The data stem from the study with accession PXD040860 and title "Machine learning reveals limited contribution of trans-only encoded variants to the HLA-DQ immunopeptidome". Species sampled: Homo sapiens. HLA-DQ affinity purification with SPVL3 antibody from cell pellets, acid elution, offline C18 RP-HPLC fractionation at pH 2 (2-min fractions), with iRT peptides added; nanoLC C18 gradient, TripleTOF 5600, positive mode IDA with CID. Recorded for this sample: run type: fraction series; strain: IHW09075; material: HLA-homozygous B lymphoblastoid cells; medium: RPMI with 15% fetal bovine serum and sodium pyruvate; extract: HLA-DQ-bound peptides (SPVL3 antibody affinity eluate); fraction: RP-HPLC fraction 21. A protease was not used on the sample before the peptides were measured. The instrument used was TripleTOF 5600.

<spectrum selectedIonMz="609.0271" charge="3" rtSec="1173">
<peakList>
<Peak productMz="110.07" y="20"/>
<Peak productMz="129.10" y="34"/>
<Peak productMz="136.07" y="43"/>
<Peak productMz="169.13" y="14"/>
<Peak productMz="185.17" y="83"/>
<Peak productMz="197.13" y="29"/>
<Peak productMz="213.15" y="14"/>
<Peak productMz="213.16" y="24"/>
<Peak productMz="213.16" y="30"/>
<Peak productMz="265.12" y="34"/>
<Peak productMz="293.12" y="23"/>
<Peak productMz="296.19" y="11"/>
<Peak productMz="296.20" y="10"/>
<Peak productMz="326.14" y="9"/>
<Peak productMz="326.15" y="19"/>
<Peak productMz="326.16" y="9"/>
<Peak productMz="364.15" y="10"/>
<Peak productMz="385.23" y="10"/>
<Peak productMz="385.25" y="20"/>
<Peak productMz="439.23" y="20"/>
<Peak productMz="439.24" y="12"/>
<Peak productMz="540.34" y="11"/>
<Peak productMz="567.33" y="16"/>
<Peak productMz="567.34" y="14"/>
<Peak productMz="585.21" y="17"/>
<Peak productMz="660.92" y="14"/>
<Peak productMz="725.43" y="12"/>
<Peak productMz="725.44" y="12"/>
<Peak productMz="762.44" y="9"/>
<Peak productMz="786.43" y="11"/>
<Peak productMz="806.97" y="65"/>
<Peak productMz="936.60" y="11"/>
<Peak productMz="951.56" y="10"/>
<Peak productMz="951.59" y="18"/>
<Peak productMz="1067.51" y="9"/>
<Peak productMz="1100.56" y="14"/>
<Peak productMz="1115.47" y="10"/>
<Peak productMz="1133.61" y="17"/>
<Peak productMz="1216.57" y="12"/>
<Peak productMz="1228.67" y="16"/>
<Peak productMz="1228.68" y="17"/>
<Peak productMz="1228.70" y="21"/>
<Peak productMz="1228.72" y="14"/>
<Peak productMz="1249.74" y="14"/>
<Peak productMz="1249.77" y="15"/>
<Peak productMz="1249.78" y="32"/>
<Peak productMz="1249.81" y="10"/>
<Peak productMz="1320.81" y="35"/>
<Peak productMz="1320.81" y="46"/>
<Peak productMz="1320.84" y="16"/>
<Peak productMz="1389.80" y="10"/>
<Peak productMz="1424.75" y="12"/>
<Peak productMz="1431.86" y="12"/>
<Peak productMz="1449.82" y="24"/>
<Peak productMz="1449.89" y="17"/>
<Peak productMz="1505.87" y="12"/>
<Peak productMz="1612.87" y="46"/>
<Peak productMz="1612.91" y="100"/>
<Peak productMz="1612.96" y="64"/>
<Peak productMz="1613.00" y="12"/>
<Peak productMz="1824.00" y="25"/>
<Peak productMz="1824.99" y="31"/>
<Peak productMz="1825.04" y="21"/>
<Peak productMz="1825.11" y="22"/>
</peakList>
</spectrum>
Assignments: [(385.25, "y4"), (951.56, "y9"), (540.34, "y10 2+"), (1249.77, "y12"), (1320.81, "y13"), (660.92, "y13 2+"), (1449.82, "y14"), (725.43, "y14 2+"), (1612.91, "y15"), (806.97, "y15 2+"), (213.16, "b2"), (1431.86, "y14-H2O"), (185.17, "a2"), (296.19, "internal PVV"), (326.15, "internal PNN"), (364.15, "internal YEA"), (439.23, "internal PNNL"), (567.33, "internal PNNLK"), (136.07, "immonium Y")]
Proposed peptide: LVYEAGLKPNNLKPVVA (prob. 0.90)
Molecular formula: C85H141N21O23 | Calculated mass: 1824.0509 Da | Error: +4.7 ppm | Bond coverage: 7 of 16 | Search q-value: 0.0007 | From protein: Serotransferrin (TF, Q29443) | Position in protein: 84-100 | Species: Bos taurus | Neutral mass: 1824.059 Da | Residues the ladder does not order: L1-V2, G6-L7, P9-K13, P14-A17